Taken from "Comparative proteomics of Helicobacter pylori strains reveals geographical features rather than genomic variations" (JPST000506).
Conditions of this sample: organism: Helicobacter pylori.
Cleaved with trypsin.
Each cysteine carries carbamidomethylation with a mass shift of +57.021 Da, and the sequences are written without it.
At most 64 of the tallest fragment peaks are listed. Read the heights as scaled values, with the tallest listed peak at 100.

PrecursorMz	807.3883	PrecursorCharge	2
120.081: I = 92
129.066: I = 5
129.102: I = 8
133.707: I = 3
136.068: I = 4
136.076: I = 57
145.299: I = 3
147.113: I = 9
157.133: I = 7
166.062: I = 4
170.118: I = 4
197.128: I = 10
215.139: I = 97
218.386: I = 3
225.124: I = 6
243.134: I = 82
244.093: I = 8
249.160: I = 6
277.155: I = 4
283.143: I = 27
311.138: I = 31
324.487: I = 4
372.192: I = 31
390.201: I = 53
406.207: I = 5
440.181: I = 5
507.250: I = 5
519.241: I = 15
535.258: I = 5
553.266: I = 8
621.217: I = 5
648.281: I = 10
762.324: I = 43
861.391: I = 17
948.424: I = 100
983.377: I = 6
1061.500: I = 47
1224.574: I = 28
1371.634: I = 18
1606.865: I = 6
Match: EIFYISVNEENEK (99%)
PTMs: none
Elemental formula: C72H108N16O26
Calculated mass: 1612.7621 Da
Precursor error: -0.0 ppm
Bonds covered: 10 of 12
Species: Helicobacter pylori
Order taken from the database: E1-I2, N11-E12
Matched peaks: 120.08 Imm-F, 129.10 y1-H2O, 136.08 Imm-Y, 147.11 y1, 215.14 a2, 225.12 b2-H2O, 243.13 b2, 244.09 internal-NE, 249.16 internal-YI-CO, 277.16 internal-YI, 283.14 internal-FY-CO, 311.14 internal-FY, 372.19 b3-H2O, 390.20 b3, 519.24 y4, 535.26 b4-H2O, 553.27 b4, 648.28 y5, 762.32 y6, 861.39 y7, 948.42 y8, 1061.50 y9, 1224.57 b10, 1371.63 y11